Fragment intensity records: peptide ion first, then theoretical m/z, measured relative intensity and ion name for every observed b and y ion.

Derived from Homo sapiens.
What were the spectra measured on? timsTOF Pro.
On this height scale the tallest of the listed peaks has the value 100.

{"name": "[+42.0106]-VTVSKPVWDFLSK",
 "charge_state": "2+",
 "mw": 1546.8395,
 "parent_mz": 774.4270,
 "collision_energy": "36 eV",
 "moz": [234.145,243.134,342.202,347.229,429.234,654.382,991.525,1119.620,1201.625,1206.652],
 "ab": [18,92,14,48,32,100,76,14,35,47],
 "ann": ["y2","b2","b3","y3","b4","b6","y8","y9","b10","y10"]}

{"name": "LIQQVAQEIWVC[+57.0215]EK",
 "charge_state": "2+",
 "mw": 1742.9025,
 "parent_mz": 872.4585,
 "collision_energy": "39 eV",
 "moz": [276.155,355.234,436.186,483.293,535.254,582.361,653.398,721.334,781.457,834.418,910.499,963.460,1023.583,1091.519,1162.556,1209.663,1261.625,1308.731,1389.683,1468.762,1517.742],
 "ab": [28,100,93,49,46,78,49,36,29,40,30,28,24,7,71,6,36,8,26,6,14],
 "ann": ["y2","b3","y3","b4","y4","b5","b6","y5","b7","y6","b8","y7","b9","y8","y9","b10","y10","b11","y11","b12","y12"]}

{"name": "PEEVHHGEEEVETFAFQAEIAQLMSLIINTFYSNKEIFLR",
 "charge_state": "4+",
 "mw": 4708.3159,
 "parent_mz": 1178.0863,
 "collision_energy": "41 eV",
 "moz": [636.778,677.398,701.299,751.823,786.353,805.493,822.941,825.358,860.876,934.410,979.541,998.440,1033.958,1045.061,1098.479,1101.603,1155.021,1165.632,1169.631,1173.481,1201.151,1257.693,1311.111,1322.214,1357.733,1376.632,1495.296,1530.815,1531.790,1604.349],
 "ab": [100,64,25,90,78,46,28,47,56,92,36,61,29,13,15,49,22,37,52,11,23,21,39,69,74,38,25,10,70,46],
 "ann": ["b11^2","y5","b12^2","b13^2","b7","y6","y13^2","b14^2","b15^2","b16^2","y16^2","b17^2","b18^2","y17^2","b19^2","y18^2","b20^2","y19^2","y9","b10","y20^2","y21^2","b23^2","y22^2","y23^2","b24^2","y25^2","y26^2","y12","y27^2"]}

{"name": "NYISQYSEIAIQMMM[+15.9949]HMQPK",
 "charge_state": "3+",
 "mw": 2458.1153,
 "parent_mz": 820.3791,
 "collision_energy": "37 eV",
 "moz": [244.166,278.114,391.198,459.703,478.230,503.265,589.253,640.324,645.795,681.313,737.856,769.352,845.893,856.384,927.424,985.426,991.454,1034.970,1049.440,1091.512,1169.547,1177.499,1290.583,1361.620,1410.690,1474.704,1603.746,1690.778],
 "ab": [42,86,100,36,64,14,6,30,24,24,38,22,42,29,59,12,42,44,7,33,22,47,16,20,27,24,26,6],
 "ann": ["y2","b2","b3","y7^2","b4","y4","y9^2","y5","y10^2","y11^2","y12^2","b6","y14^2","b7","y15^2","b8","y16^2","y17^2","y8","y18^2","b10","y9","y10","y11","b12","y12","y13","y14"]}

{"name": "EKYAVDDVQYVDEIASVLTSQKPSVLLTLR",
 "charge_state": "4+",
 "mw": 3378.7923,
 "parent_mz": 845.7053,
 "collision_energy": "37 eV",
 "moz": [258.145,288.203,389.251,411.187,421.208,492.245,502.335,524.751,606.283,621.382,671.906,706.341,714.487,728.448,777.852,777.983,821.368,821.499,857.017,898.572,913.428,913.559,920.436,978.080,1026.667,1035.594,1048.495,1085.128,1154.726,1166.660,1211.558,1230.689,1241.758,1310.626,1342.805,1425.653,1554.696],
 "ab": [76,96,63,57,43,89,28,32,72,53,75,46,70,30,47,89,63,12,84,67,49,86,63,59,47,100,17,61,39,62,49,64,30,24,37,12,24],
 "ann": ["b2","y2","y3","b7^2","b3","b4","y4","b9^2","b10^2","y11^2","y12^2","b6","y6","y13^2","b13^2","y14^2","b7","y15^2","y16^2","y8","b16^2","y17^2","b8","y18^2","y9","y19^2","b9","y20^2","y10","y21^2","b10","y22^2","y11","b11","y12","b12","b13"]}

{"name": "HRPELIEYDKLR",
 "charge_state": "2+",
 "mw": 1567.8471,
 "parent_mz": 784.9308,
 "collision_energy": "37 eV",
 "moz": [294.167,416.298,694.388,875.473,1153.564,1275.694,1394.743],
 "ab": [45,100,26,8,17,19,17],
 "ann": ["b2","y3","y5","b7","b9","y10","b11"]}

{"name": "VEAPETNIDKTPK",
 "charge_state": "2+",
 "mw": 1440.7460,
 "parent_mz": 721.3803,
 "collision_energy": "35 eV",
 "moz": [526.251,588.335,701.419,741.341,854.425,916.510,1142.605,1198.595],
 "ab": [37,85,60,14,75,100,37,52],
 "ann": ["b5","y5","y6","b7","b8","y8","y10","b11"]}

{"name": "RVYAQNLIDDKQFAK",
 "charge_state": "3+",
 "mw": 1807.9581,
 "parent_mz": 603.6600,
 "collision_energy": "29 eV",
 "moz": [366.693,368.703,419.240,423.235,482.759,490.277,596.322,618.336,621.372,695.870,722.881,732.379,736.399,777.402,845.463,851.426,958.547,964.510,1077.594,1191.637],
 "ab": [55,87,87,97,58,91,93,68,49,33,88,68,30,100,47,43,57,45,13,62],
 "ann": ["b6^2","y6^2","b3","b7^2","y8^2","b4","y10^2","b5","y5","y12^2","b12^2","b6","y6","y13^2","b7","y7","b8","y8","y9","y10"]}

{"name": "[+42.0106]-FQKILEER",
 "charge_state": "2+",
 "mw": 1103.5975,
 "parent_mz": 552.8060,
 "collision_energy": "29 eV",
 "moz": [446.240,546.288,559.324,659.372,672.408,915.526],
 "ab": [39,14,53,23,100,6],
 "ann": ["b3","y4","b4","y5","b5","y7"]}

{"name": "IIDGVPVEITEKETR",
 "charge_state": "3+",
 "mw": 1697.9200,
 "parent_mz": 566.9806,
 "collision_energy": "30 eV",
 "moz": [276.167,438.743,503.264,533.304,552.798,601.325,736.883,763.394,876.479,1005.521,1201.642],
 "ab": [52,10,54,93,100,48,45,45,23,34,30],
 "ann": ["y2","y7^2","y8^2","y4","y9^2","y10^2","y13^2","y6","y7","y8","y10"]}

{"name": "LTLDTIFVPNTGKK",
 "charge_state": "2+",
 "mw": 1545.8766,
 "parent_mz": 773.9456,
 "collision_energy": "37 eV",
 "moz": [215.139,328.223,332.229,433.277,443.250,544.298,547.320,644.373,657.382,743.441,804.450,890.509,903.519,1003.594,1104.641,1219.668,1332.752],
 "ab": [12,11,13,21,23,23,18,100,16,38,8,54,11,34,5,19,8],
 "ann": ["b2","b3","y3","y4","b4","b5","y5","y6","b6","y7","b7","y8","b8","y9","y10","y11","y12"]}

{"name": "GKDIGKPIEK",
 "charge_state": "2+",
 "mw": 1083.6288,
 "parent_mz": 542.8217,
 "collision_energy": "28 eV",
 "moz": [276.155,301.151,389.239,486.292,599.351,671.409,696.404,784.493,899.520,938.531],
 "ab": [43,97,65,100,15,35,18,79,36,56],
 "ann": ["y2","b3","y3","y4","b6","y6","b7","y7","y8","b9"]}

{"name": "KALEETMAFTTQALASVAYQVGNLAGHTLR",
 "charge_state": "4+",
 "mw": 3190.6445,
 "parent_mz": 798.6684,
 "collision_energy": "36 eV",
 "moz": [389.251,441.251,442.266,526.310,561.779,583.325,583.331,654.368,664.857,672.356,700.376,711.850,749.910,767.452,803.397,828.944,874.434,921.005,938.517,1021.502,1037.585,1122.550,1165.644,1328.707],
 "ab": [53,23,30,51,68,52,80,21,68,46,74,61,49,56,57,94,30,100,71,57,10,21,56,11],
 "ann": ["y3","y8^2","b4","y4","b10^2","y11^2","y5","y6","y12^2","b6","y13^2","b13^2","y14^2","y7","b7","y16^2","b8","y18^2","y9","b9","y10","b10","y11","y12"]}

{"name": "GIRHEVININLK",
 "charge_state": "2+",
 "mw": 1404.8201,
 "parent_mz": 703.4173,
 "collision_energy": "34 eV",
 "moz": [260.197,327.214,374.240,464.273,487.324,593.315,601.367,692.384,714.451,805.468,813.519,919.511,942.562,1032.595,1079.621,1146.638,1259.722],
 "ab": [68,45,63,9,71,100,54,47,45,10,18,18,26,46,32,44,40],
 "ann": ["y2","b3","y3","b4","y4","b5","y5","b6","y6","b7","y7","b8","y8","b9","y9","b10","b11"]}